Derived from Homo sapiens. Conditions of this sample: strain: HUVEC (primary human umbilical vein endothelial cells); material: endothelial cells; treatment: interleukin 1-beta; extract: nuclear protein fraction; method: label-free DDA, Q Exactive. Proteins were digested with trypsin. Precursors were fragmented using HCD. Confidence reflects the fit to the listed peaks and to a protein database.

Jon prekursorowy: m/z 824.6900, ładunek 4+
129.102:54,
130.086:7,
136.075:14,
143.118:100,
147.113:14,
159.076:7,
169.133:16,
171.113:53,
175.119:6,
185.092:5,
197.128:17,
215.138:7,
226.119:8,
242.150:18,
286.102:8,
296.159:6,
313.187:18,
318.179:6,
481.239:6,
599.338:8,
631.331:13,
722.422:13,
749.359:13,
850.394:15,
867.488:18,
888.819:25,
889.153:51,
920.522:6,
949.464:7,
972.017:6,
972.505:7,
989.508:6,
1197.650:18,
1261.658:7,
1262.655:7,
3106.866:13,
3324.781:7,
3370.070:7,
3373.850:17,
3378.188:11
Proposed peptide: GIASTSDPPTANIKPTPVVSTPSKVTAAAM(ox)AGNK
Confidence in the match: 90%
Calculated monoisotopic mass: 3294.7130 Da
Intensity explained: 73%
Protein match: Nucleoprotein TPR (TPR, P12270)
Precursor neutral mass: 3294.731 Da
Order not shown by the fragments: G1-I2, S4-D7, P8-K14, P15-T21, P22-T26, A27-A31, G32-N33
Ions assigned: {"a2": 143.118, "y1-H2O": 129.102, "b2": 171.113, "y27^3+ isotope": 889.153, "y27^3+": 888.819, "int PSK": 313.187, "b3": 242.150, "y13-CH4SO": 1197.650, "int PV": 197.128, "int PV-CO": 169.133, "y1": 147.113, "y13^2+": 631.331, "y8": 749.359, "y13 isotope": 1262.655, "int AS": 159.076, "y13": 1261.658, "y1-NH3": 130.086, "int PPT": 296.159, "y3": 318.179, "y20^2+": 972.017, "int PPTAN": 481.239, "int PS": 185.092}